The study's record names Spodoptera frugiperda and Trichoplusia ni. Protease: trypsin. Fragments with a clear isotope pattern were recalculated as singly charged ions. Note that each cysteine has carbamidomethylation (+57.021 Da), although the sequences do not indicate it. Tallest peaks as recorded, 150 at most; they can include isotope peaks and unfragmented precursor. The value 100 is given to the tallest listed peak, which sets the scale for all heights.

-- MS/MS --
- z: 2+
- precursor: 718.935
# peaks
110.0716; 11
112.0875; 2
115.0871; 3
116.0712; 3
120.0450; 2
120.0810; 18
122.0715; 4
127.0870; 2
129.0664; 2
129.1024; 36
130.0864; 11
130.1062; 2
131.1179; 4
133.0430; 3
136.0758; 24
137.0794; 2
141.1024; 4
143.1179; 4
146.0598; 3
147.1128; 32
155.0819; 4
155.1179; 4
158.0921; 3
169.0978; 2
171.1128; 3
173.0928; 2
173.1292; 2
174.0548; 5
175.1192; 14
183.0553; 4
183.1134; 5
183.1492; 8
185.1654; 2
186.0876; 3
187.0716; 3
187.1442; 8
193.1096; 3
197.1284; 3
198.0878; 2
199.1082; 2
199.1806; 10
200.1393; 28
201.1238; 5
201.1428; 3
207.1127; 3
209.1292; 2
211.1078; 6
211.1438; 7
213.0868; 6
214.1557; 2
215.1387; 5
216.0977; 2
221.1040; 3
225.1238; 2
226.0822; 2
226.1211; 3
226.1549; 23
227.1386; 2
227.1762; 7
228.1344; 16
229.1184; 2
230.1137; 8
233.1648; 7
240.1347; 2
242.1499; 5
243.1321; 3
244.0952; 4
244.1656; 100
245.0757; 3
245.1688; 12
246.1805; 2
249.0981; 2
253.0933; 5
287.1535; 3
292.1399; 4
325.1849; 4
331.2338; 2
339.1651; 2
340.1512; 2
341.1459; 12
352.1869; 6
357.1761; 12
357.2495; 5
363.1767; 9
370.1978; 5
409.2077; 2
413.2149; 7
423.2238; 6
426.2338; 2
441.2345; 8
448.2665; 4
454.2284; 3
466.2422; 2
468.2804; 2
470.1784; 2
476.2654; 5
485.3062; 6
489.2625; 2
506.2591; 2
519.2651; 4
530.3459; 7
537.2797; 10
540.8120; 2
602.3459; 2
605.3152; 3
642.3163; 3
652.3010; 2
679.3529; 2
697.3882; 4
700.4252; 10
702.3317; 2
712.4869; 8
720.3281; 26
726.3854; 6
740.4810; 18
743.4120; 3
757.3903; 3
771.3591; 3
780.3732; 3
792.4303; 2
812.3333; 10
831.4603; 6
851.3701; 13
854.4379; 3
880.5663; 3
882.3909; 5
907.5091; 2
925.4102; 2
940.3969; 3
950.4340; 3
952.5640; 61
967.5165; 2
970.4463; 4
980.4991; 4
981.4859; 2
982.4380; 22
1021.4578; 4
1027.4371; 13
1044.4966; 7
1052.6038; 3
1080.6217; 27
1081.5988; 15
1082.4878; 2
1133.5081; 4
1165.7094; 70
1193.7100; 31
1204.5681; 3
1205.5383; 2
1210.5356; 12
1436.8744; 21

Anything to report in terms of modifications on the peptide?
Negative.

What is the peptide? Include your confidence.
ILFRPIPDQLPK (confidence 99%)

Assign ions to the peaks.
imm. R-NH3 112.0875; imm. F 120.0810; y_1-H2O 129.1024; y_1-NH3 130.0864; y_1-H2O isotope 130.1062; y_1 147.1128; a_2 199.1806; y_2-H2O 226.1549; y_2-NH3 227.1386; b_2 227.1762; y_2 244.1656; y_2 isotope 245.1688; PDQ internal 341.1459; DQL internal 357.1761; y_3 357.2495; PIPD internal 423.2238; IPDQ internal 454.2284; y_4-NH3 468.2804; y_4 485.3062; b_4 530.3459; b_9(2+) 540.8120; y_6 697.3882; a_6 712.4869; b_6 740.4810; b_8 952.5640; b_9 1080.6217; a_10 1165.7094; b_10 1193.7100

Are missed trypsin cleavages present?
No missed cleavages.

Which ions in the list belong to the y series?
y1, y2, y3, y4 and y6.

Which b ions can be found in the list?
b2, b4, b6, b8, b9 and b10.